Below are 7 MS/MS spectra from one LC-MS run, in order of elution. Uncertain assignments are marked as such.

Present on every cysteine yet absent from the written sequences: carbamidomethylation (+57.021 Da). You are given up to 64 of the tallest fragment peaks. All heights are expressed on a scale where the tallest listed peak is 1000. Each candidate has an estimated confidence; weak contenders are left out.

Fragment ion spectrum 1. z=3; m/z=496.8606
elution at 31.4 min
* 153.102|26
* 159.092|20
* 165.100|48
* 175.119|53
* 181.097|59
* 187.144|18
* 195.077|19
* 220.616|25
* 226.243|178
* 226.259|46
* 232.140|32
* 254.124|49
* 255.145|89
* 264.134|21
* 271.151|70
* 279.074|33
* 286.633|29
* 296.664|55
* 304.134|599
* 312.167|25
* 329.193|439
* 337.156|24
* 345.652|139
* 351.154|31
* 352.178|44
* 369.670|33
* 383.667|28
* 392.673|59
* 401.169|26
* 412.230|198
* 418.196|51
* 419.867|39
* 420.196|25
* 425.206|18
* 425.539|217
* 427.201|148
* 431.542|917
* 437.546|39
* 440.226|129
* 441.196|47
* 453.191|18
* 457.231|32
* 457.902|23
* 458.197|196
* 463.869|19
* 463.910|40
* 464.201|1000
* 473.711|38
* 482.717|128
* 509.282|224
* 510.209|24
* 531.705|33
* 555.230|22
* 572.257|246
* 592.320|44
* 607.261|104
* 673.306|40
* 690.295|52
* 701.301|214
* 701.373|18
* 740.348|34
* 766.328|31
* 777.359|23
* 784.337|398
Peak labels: 159.092 imm W, 165.100 y(3)^2+, 175.119 y(1), 232.140 y(2), 254.124 b(2)-NH3, 255.145 y(5)-H3PO4^2+, 271.151 b(2), 279.074 int(T(ph)P), 286.633 b(4)^2+, 304.134 y(5)^2+, 312.167 y(3)-NH3, 329.193 y(3), 345.652 y(6)-H3PO4^2+, 351.154 b(5)^2+, 392.673 b(6)-H3PO4^2+, 412.230 y(4)-H3PO4, 441.196 b(7)-H3PO4^2+, 457.231 b(3), 464.201 p-H3PO4^3+, 509.282 y(5)-H3PO4, 510.209 y(4), 531.705 b(8)-H3PO4^2+, 555.230 b(4)-NH3, 572.257 b(4), 607.261 y(5), 673.306 a(5), 690.295 y(6)-H3PO4, 701.301 b(5), 784.337 b(6)-H3PO4
Suggested sequence: NRWDET(ph)PT(ph)PGR
Certainty: 99%
Formula: C56H87N19O25P2; Calculated monoisotopic mass: 1487.5596 Da; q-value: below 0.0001; Measured neutral mass: 1487.560 Da

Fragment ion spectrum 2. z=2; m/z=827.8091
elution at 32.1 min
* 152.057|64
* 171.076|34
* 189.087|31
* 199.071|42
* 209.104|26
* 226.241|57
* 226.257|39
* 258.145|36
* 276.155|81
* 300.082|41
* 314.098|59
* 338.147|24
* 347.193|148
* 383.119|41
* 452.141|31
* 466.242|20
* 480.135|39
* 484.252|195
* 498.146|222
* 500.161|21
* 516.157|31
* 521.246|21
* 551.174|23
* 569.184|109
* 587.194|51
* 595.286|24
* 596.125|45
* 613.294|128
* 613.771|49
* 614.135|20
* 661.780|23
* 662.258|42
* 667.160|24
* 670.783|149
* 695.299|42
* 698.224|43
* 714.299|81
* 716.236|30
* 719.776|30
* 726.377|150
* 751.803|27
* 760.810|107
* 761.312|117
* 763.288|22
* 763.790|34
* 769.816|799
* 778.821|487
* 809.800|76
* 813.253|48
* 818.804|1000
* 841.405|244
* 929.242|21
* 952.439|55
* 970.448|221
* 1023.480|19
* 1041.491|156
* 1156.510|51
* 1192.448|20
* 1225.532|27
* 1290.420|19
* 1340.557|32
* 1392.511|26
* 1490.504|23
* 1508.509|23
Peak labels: 189.087 a(2), 199.071 b(2)-H2O, 209.104 int(HA), 258.145 y(2)-H2O, 276.155 y(2), 314.098 b(3)-H2O, 338.147 int(EHA), 347.193 y(3), 466.242 y(4)-H2O, 484.252 y(4), 516.157 b(5)-H3PO4, 521.246 y(9)^2+, 587.194 b(6)-H3PO4, 595.286 y(5)-H2O, 596.125 b(5)-H2O, 613.294 y(5), 614.135 b(5), 662.258 y(11)^2+, 667.160 b(6)-H2O, 670.783 y(12)-H3PO4^2+, 714.299 y(13)-H3PO4^2+, 716.236 b(7)-H3PO4, 719.776 y(12)^2+, 726.377 y(6), 763.288 y(13)^2+, 763.790 y(13)^2+ isotope, 778.821 p-H3PO4^2+, 818.804 p-H2O^2+, 841.405 y(7), 929.242 b(8), 952.439 y(8)-H2O, 970.448 y(8), 1023.480 y(9)-H2O, 1041.491 y(9), 1156.510 y(10), 1225.532 y(11)-H3PO4, 1290.420 b(11)-H2O, 1340.557 y(12)-H3PO4, 1490.504 b(13)-H2O, 1508.509 b(13)
Suggested sequence: ESDS(ph)DAEDLEHAEK
Certainty: 99%
Formula: C62H96N17O34P; Calculated monoisotopic mass: 1653.6043 Da; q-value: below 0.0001; Measured neutral mass: 1653.604 Da

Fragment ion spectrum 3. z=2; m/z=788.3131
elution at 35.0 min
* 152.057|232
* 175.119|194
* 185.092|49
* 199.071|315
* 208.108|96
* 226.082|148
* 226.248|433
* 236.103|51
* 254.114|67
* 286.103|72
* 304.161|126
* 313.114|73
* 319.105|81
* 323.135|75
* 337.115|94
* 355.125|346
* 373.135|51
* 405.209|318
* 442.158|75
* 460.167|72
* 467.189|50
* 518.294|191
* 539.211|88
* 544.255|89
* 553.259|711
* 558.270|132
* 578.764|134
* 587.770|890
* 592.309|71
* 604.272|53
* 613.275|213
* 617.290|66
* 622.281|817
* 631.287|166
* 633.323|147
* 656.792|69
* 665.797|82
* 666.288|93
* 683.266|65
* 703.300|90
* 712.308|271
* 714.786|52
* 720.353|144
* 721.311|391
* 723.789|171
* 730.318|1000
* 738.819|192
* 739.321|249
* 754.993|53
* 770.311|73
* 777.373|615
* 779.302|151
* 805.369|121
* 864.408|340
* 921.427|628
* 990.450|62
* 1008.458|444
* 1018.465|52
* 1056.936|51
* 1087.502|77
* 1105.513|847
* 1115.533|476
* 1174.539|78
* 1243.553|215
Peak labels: 175.119 y(1), 185.092 int(PS), 199.071 b(2)-H2O, 286.103 b(3)-H2O, 304.161 y(2), 373.135 b(4)-H3PO4, 405.209 y(3), 518.294 y(4), 544.255 y(11)-H2O^2+, 553.259 y(11)^2+, 587.770 y(12)-H3PO4^2+, 631.287 y(13)-H3PO4^2+, 633.323 y(5), 714.786 y(14)-H2O^2+, 720.353 y(6), 723.789 y(14)^2+, 739.321 p-H3PO4^2+, 777.373 y(7), 779.302 p-H2O^2+, 864.408 y(8), 921.427 y(9), 990.450 y(10)-H2O, 1008.458 y(10), 1087.502 y(11)-H2O, 1105.513 y(11), 1174.539 y(12)-H3PO4
Suggested sequence: (ac)-SSSS(ph)PSGSGSDLTER
Certainty: 98%
Formula: C57H95N18O32P; Calculated monoisotopic mass: 1574.6097 Da; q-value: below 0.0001; Measured neutral mass: 1574.612 Da

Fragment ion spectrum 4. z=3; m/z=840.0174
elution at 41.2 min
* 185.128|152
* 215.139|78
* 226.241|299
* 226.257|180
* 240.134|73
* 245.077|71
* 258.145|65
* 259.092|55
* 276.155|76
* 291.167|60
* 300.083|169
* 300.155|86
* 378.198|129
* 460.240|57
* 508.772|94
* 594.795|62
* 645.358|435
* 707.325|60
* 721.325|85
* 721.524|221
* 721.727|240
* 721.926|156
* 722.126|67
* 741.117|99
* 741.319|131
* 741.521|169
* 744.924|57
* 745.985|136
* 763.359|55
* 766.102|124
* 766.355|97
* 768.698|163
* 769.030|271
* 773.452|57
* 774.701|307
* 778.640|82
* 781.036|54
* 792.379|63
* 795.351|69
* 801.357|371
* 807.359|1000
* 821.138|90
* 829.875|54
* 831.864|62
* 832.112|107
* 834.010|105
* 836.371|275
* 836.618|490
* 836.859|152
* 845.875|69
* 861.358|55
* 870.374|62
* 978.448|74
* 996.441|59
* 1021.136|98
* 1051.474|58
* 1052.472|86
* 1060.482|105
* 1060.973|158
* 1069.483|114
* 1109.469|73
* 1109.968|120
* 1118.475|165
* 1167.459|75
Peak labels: 185.128 b(2), 240.134 int(AVS-H2O), 258.145 int(AVS), 291.167 y(3), 300.155 b(3), 378.198 y(4), 460.240 y(5)-NH3, 508.772 y(10)^2+, 594.795 y(12)^2+, 645.358 y(7), 773.452 y(8), 778.640 y(21)^3+, 807.359 p-H3PO4^3+, 831.864 y(16)-H3PO4^2+, 834.010 p-H2O^3+, 978.448 b(9)-H2O, 996.441 y(19)-H3PO4^2+, 1118.475 y(21)-H3PO4^2+, 1167.459 y(21)^2+
Suggested sequence: AIDEESLHTS(ph)S(ph)GDNEKPAVSSGK
Certainty: 35%
Alternatives: AIDEESLHT(ph)SS(ph)GDNEKPAVSSGK, 20%; AIDEESLHT(ph)S(ph)SGDNEKPAVSSGK, 20%; AIDEES(ph)LHTS(ph)SGDNEKPAVSSGK, 5%
Measured neutral mass: 2517.030 Da

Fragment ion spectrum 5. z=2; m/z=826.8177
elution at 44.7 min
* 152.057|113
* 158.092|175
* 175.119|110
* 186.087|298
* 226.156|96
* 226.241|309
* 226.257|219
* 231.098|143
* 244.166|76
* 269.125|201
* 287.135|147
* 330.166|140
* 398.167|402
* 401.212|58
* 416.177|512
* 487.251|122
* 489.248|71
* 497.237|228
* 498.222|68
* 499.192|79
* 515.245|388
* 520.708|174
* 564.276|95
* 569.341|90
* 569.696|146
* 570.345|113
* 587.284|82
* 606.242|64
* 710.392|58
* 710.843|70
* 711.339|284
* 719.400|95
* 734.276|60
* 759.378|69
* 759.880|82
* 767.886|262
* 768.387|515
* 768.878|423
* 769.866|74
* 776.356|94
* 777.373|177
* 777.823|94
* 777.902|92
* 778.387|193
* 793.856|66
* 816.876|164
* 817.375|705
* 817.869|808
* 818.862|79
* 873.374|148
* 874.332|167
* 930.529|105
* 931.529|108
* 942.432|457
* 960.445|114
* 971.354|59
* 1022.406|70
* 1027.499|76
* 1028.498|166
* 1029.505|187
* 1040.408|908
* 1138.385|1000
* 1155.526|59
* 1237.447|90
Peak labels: 158.092 a(2), 186.087 b(2), 231.098 int(TE), 269.125 b(3)-H2O, 287.135 b(3), 330.166 int(TEV), 398.167 b(4)-H2O, 401.212 y(4)-H3PO4, 416.177 b(4), 487.251 a(5), 497.237 b(5)-H2O, 498.222 b(5)-NH3, 499.192 y(4), 515.245 b(5), 520.708 y(9)-H3PO4^2+, 564.276 y(5)-H3PO4, 569.696 y(9)^2+, 734.276 y(12)^2+, 776.356 y(7)-H3PO4, 777.823 p-H3PO4^2+, 874.332 y(7), 1040.408 y(9)-H3PO4, 1138.385 y(9), 1237.447 y(10)
Suggested sequence: NATEVPS(ph)PDYS(ph)QGK
Certainty: 99%
Formula: C63H99N17O31P2; Calculated monoisotopic mass: 1651.6168 Da; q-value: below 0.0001; Measured neutral mass: 1651.621 Da

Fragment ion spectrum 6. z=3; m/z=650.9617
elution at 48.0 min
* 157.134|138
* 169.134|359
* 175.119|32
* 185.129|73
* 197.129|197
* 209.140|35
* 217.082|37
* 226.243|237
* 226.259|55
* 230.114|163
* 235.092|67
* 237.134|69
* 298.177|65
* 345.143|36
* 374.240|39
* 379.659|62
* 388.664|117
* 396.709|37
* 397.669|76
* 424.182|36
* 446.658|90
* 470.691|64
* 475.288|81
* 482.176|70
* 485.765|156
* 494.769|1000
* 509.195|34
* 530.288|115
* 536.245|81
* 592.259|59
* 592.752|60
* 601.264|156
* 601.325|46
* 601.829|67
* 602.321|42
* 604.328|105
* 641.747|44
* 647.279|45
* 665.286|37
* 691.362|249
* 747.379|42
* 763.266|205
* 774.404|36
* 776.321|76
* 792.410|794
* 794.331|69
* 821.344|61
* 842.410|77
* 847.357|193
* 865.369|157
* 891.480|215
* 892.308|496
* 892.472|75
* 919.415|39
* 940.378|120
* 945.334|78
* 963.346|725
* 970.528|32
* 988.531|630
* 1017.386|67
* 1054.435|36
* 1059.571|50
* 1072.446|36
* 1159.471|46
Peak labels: 169.134 int(PV-CO), 197.129 int(PV), 209.140 a(2), 217.082 int(SE), 237.134 b(2), 298.177 int(PVT), 345.143 int(ETN), 374.240 y(3), 396.709 y(7)^2+, 397.669 b(7)-H3PO4^2+, 446.658 b(7)^2+, 475.288 y(4), 482.176 b(8)^2+, 485.765 y(9)-H2O^2+, 494.769 y(9)^2+, 530.288 y(10)^2+, 536.245 b(5)-H3PO4, 604.328 y(5), 665.286 b(6)-H3PO4, 691.362 y(6), 763.266 b(6), 774.404 y(7)-H2O, 792.410 y(7), 794.331 b(7)-H3PO4, 865.369 b(8)-H3PO4, 891.480 y(8), 892.308 b(7), 945.334 b(8)-H2O, 963.346 b(8), 970.528 y(9)-H2O, 988.531 y(9), 1059.571 y(10), 1159.471 b(10)
Suggested sequence: HVTS(ph)EEEAPVTSETNLK
Certainty: 60%
Alternatives: HVT(ph)SEEEAPVTSETNLK, 40%
Measured neutral mass: 1949.863 Da

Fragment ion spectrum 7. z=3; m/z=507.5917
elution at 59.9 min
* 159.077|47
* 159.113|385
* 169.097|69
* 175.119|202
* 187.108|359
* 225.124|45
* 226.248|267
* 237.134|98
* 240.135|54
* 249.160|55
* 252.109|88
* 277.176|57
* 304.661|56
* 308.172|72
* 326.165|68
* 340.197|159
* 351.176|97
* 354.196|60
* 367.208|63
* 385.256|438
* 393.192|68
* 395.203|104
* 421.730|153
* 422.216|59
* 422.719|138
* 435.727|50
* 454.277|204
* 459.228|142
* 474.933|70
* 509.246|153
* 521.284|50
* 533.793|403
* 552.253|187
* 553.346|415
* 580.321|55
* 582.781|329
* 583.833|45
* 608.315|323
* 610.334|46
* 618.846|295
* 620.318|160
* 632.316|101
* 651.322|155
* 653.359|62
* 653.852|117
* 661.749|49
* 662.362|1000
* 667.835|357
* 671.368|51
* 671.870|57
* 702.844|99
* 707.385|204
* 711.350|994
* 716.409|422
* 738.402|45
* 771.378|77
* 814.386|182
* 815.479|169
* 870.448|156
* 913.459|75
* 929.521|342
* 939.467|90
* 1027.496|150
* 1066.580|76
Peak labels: 159.077 int(SA), 159.113 a(2), 169.097 b(2)-H2O, 175.119 y(1), 187.108 b(2), 237.134 int(VH), 240.135 b(3)-H2O, 252.109 int(HN), 277.176 y(5)-H3PO4^2+, 304.661 b(6)^2+, 308.172 int(AVH), 326.165 y(5)^2+, 351.176 int(VHN), 354.196 b(7)^2+, 385.256 y(3), 395.203 int(SAVH), 422.216 int(AVHN), 435.727 b(8)^2+, 454.277 y(4)-H3PO4, 474.933 p-H3PO4^3+, 533.793 y(9)-H3PO4^2+, 552.253 y(4), 553.346 y(5)-H3PO4, 580.321 a(6), 582.781 y(9)^2+, 608.315 b(6), 618.846 y(11)-H3PO4^2+, 632.316 y(10)^2+, 651.322 y(5), 662.362 y(12)-H3PO4^2+, 667.835 y(11)^2+, 707.385 b(7), 711.350 y(12)^2+, 716.409 y(6)-H3PO4, 814.386 y(6), 815.479 y(7)-H3PO4, 870.448 b(8), 913.459 y(7), 929.521 y(8)-H3PO4, 1027.496 y(8), 1066.580 y(9)-H3PO4
Suggested sequence: VSAVHNVYVS(ph)PLR
Certainty: 99%
Formula: C65H106N19O21P; Calculated monoisotopic mass: 1519.7548 Da; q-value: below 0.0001; Measured neutral mass: 1519.753 Da

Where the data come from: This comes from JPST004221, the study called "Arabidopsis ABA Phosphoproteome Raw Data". Species: Arabidopsis thaliana. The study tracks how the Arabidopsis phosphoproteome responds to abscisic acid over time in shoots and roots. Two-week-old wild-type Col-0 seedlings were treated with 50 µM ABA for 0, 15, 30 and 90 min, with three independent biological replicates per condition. Phosphopeptides enriched by HAMMOC (hydroxy acid-modified metal oxide chromatography); label-free quantification by data-dependent acquisition on a Q Exactive. The protein sample was treated with trypsin for digestion. The instrument was Q Exactive, and the fragmentation method was HCD.